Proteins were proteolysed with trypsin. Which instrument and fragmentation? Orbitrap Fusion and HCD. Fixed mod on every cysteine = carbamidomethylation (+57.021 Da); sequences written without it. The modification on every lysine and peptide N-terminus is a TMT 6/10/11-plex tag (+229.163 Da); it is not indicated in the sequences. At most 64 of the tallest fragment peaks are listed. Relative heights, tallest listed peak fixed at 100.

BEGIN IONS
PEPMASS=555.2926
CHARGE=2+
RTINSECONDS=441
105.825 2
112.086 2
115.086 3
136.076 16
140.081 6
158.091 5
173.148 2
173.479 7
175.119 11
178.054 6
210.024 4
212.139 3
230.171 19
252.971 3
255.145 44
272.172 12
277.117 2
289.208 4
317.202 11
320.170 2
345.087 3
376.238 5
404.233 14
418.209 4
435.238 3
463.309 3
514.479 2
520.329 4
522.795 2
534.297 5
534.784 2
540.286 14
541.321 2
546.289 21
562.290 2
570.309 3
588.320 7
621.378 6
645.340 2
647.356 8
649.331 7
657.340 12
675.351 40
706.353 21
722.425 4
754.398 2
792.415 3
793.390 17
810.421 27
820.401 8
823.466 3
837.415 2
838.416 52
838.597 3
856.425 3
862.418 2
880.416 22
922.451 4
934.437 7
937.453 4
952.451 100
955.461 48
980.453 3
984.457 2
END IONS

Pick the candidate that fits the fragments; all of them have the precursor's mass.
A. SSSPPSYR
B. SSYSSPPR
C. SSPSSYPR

C: SSPSSYPR.

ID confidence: 99%
Peak annotations: 112.086 [R-NH3 immonium] | 136.076 [Y immonium] | 158.091 [y(1)-NH3] | 175.119 [y(1)] | 230.171 [intact tag] | 255.145 [y(2)-NH3] | 272.172 [y(2)] | 289.208 [a(1)] | 317.202 [b(1)] | 376.238 [a(2)] | 404.233 [b(2)] | 418.209 [y(3)-NH3] | 435.238 [y(3)] | 546.289 [p-H2O++] | 570.309 [b(4)-H2O] | 588.320 [b(4)] | 647.356 [a(5)] | 657.340 [b(5)-H2O] | 675.351 [b(5)] | 706.353 [y(6)] | 793.390 [y(7)] | 810.421 [a(6)] | 820.401 [b(6)-H2O] | 838.416 [b(6)]